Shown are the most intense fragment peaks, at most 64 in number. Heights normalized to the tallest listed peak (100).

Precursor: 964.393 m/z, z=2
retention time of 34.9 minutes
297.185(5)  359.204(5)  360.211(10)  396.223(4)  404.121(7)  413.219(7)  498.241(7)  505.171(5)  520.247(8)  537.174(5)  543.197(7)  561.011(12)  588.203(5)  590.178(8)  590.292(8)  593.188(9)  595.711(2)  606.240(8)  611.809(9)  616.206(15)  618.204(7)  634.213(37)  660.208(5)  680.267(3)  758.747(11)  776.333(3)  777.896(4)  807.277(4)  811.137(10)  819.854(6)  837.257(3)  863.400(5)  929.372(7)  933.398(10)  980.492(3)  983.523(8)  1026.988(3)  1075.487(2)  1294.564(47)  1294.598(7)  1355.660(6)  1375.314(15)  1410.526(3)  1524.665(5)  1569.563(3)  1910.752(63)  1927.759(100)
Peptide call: C(cam)ENTEPGYNC(cam)LAC(cam)PSR
Conf.: fairly high, 90%
Elemental formula: C76H118N24O29S3
Calculated monoisotopic mass: 1926.7659 Da
Share of listed intensity explained: 25%
Order not fixed by the main ion series: C1-E2, P6-C13, P14-R16
Explained peaks:
297.185(5)(?)  359.204(5)(y3)  360.211(10)(?)  396.223(4)(?)  404.121(7)(b3)  413.219(7)(?)  498.241(7)(?)  505.171(5)(b4)  520.247(8)(?)  537.174(5)(?)  543.197(7)(?)  561.011(12)(?)  588.203(5)(?)  590.178(8)(?)  590.292(8)(?)  593.188(9)(?)  595.711(2)(?)  606.240(8)(?)  611.809(9)(?)  616.206(15)(b5-H2O)  618.204(7)(?)  634.213(37)(b5)  660.208(5)(?)  680.267(3)(?)  758.747(11)(?)  776.333(3)(?)  777.896(4)(?)  807.277(4)(?)  811.137(10)(?)  819.854(6)(y14++)  837.257(3)(?)  863.400(5)(?)  929.372(7)(?)  933.398(10)(?)  980.492(3)(?)  983.523(8)(?)  1026.988(3)(?)  1075.487(2)(?)  1294.564(47)(y11)  1294.598(7)(?)  1355.660(6)(?)  1375.314(15)(?)  1410.526(3)(?)  1524.665(5)(y13)  1569.563(3)(b13)  1910.752(63)(?)  1927.759(100)(?)

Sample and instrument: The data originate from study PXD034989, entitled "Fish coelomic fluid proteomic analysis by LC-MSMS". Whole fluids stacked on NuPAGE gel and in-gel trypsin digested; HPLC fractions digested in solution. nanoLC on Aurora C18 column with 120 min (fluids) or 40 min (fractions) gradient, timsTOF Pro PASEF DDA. Proteins were subjected to digestion with trypsin. Data acquired on timsTOF Pro.